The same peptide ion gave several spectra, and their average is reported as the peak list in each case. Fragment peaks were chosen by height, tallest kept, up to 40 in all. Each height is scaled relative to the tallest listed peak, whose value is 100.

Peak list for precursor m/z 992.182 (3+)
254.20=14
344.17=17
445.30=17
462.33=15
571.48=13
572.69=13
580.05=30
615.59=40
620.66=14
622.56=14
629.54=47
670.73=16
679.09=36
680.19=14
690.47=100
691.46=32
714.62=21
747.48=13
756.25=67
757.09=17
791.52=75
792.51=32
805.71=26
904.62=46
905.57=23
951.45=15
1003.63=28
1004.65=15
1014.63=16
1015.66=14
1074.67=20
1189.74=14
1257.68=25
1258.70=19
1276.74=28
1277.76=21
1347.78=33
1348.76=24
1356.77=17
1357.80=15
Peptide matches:
1) LGPNNPAAHAASGVVATVASDAVLTPMDTVK [fairly confident]
Elemental formula: C128H212N36O43S
Monoisotopic mass: 2973.5230 Da
Matched intensity: 80%
Fragment matches: 462.33 is y4, 690.47 is y6, 791.52 is y7, 904.62 is y8, 1003.63 is y9, 1074.67 is y10, 1189.74 is y11, 1276.74 is y12, 1347.78 is y13, 747.48 is y23³⁺, 1014.63 is b11, 580.05 is b13²⁺, 1257.68 is b14, 629.54 is b14²⁺, 1356.77 is b15, 679.09 is b15²⁺, 714.62 is b16²⁺, 951.45 is b21²⁺, 445.30 is y4-NH3, 756.25 is b17-H2O²⁺, 805.71 is b18-H2O²⁺, 691.46 is y6 isotope, 792.51 is y7 isotope, 905.57 is y8 isotope, 1004.65 is y9 isotope, 1277.76 is y12 isotope, 1348.76 is y13 isotope, 1357.80 is b15 isotope

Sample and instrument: Sample organism: Zea mays. The experiment used HCD for fragmentation. Fragment m/z values are accurate only to about 0.5.